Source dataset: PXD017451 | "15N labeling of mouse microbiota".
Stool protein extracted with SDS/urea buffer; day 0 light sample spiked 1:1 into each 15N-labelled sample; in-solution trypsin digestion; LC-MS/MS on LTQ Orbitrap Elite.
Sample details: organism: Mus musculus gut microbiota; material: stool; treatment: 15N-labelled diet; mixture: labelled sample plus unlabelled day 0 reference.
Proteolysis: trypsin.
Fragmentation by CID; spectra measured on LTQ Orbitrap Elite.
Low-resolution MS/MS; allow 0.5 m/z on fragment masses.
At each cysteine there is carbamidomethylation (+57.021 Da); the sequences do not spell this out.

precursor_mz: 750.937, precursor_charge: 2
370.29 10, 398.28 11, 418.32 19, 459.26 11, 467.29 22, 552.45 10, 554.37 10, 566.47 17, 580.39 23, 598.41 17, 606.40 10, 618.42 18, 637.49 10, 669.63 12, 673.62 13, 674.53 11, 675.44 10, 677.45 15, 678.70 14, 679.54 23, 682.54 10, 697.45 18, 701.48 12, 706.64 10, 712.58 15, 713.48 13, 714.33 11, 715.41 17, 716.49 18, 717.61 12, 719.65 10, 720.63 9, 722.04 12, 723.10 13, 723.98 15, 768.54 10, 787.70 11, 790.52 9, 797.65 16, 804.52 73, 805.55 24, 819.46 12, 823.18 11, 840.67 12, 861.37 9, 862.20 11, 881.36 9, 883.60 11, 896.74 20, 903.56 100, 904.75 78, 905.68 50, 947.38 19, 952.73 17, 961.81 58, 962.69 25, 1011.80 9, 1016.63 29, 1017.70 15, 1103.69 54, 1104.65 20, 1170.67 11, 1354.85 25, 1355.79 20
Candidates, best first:
1) GVAGLSIVADSLSAIK (0.99)
PTMs: none
Formula: C66H117N17O22
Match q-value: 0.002
Precursor neutral mass: 1499.859 Da
Stretches of unproven order: G1-A3, G4-L5, S11-L12, A14-I15
Marked peaks: 370.29 [a5], 398.28 [b5], 418.32 [y4], 467.29 [b6-H2O], 552.45 [y11^2+], 580.39 [b7-H2O], 598.41 [b7], 618.42 [y6], 637.49 [y13^2+], 679.54 [b8-H2O], 697.45 [b8], 715.41 [y7-H2O], 768.54 [b9], 804.52 [y8], 805.55 [y8 isotope], 883.60 [b10], 903.56 [y9], 1016.63 [y10], 1017.70 [y10 isotope], 1103.69 [y11], 1104.65 [y11 isotope], 1170.67 [b13], 1354.85 [b15], 1355.79 [b15 isotope]